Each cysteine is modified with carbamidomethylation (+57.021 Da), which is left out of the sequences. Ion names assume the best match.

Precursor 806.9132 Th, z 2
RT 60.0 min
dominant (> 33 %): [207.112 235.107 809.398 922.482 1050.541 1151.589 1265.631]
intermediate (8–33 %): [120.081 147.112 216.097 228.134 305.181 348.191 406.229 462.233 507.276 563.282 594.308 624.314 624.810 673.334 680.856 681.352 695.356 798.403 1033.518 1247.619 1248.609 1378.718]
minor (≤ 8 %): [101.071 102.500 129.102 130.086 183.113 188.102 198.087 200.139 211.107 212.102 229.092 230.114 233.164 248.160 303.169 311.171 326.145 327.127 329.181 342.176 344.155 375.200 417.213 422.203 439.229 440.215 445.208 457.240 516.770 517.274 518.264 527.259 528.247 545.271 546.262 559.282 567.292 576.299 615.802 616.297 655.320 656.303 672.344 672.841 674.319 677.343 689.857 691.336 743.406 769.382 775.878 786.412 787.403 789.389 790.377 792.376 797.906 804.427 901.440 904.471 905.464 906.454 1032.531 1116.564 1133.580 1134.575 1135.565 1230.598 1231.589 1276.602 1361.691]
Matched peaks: 147.112 = y1; 248.160 = y2; 305.181 = y3; 406.229 = y4; 507.276 = y5; 594.308 = y6; 695.356 = y7; 809.398 = y8; 922.482 = y9; 1050.541 = y10; 1151.589 = y11; 576.299 = y11(2+); 1265.631 = y12; 1378.718 = y13; 689.857 = y13(2+); 235.107 = b2; 348.191 = b3; 462.233 = b4; 563.282 = b5; 691.336 = b6; 804.427 = b7; 129.102 = y1-H2O; 130.086 = y1-NH3; 677.343 = y7-H2O; 792.376 = y8-NH3; 904.471 = y9-H2O; 905.464 = y9-NH3; 1032.531 = y10-H2O; 1033.518 = y10-NH3; 516.770 = y10-H2O(2+); 1133.580 = y11-H2O; 567.292 = y11-H2O(2+); 1247.619 = y12-H2O; 1248.609 = y12-NH3; 624.314 = y12-H2O(2+); 624.810 = y12-NH3(2+); 1361.691 = y13-NH3; 680.856 = y13-H2O(2+); 681.352 = y13-NH3(2+); 445.208 = b4-NH3; 545.271 = b5-H2O; 673.334 = b6-H2O; 674.319 = b6-NH3; 786.412 = b7-H2O; 787.403 = b7-NH3; 901.440 = b8-NH3; 207.112 = a2; 797.906 = precursor-H2O(2+); 798.403 = precursor-NH3(2+); 188.102 = NT-CO internal; 198.087 = NT-H2O internal; 200.139 = LN-CO internal; 212.102 = TQ-H2O internal; 216.097 = NT internal; 228.134 = LN internal; 230.114 = TQ internal; 311.171 = LNT-H2O internal; 326.145 = NTQ-H2O internal; 329.181 = LNT internal; 344.155 = NTQ internal; 375.200 = FLN internal; 457.240 = LNTQ internal; 101.071 = imm Q; 120.081 = imm F; 1134.575 = y11-H2O isotope
Sequence: SFLNTQLNTSTTGTK
Confidence in the match: 99%
Modified residues: none
Monoisotopic mass: 1611.8104 Da
Share of listed intensity explained: 88%
Bonds covered: 13 of 14
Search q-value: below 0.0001
Observed mass: 1611.812 Da
Stretches of unproven order: S1-F2

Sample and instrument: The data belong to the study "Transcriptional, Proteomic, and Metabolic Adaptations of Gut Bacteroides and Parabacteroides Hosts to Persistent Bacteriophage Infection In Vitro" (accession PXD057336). Cleavage enzyme: trypsin. Acquisition: HCD on Orbitrap Exploris 480.